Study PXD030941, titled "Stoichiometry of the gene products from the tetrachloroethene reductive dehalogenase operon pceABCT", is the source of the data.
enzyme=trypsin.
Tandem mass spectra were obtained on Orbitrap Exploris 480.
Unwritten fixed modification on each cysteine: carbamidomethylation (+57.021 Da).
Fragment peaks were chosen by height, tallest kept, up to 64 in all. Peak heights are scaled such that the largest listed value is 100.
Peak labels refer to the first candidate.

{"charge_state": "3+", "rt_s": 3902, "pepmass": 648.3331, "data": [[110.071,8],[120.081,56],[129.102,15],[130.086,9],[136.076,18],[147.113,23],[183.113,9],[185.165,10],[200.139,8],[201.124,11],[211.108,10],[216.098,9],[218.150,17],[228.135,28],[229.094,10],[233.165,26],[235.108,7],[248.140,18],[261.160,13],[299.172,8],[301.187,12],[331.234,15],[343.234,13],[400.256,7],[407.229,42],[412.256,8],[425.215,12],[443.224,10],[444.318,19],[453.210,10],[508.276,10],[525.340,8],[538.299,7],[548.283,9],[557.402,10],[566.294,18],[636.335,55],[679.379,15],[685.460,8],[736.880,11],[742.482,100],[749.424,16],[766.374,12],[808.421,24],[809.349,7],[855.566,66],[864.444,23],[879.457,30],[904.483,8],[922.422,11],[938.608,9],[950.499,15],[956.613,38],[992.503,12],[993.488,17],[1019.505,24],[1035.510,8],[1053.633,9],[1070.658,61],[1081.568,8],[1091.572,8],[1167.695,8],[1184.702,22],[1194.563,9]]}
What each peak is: 110.071 is H immonium; 129.102 is y1-H2O; 130.086 is y1-NH3; 136.076 is Y immonium; 147.113 is y1; 201.124 is a2; 211.108 is b2-H2O; 407.229 is y3; 425.215 is a4; 453.210 is b4; 508.276 is y4; 538.299 is a5; 548.283 is b5-H2O; 566.294 is b5; 636.335 is y6; 679.379 is b6; 736.880 is y14-H2O++; 749.424 is y7; 808.421 is b7; 864.444 is y8; 879.457 is b8; 950.499 is b9; 993.488 is y9; 1194.563 is b11
Peptide matches:
1. IDHSLIEAAEDLGATPYK | very strong
PTMs: none
Monoisotopic mass: 1941.9684 Da
Precursor mass error: +4.7 ppm
Share of listed intensity explained: 36%
Cleavages seen: 12 of 17
Measured neutral mass: 1941.977 Da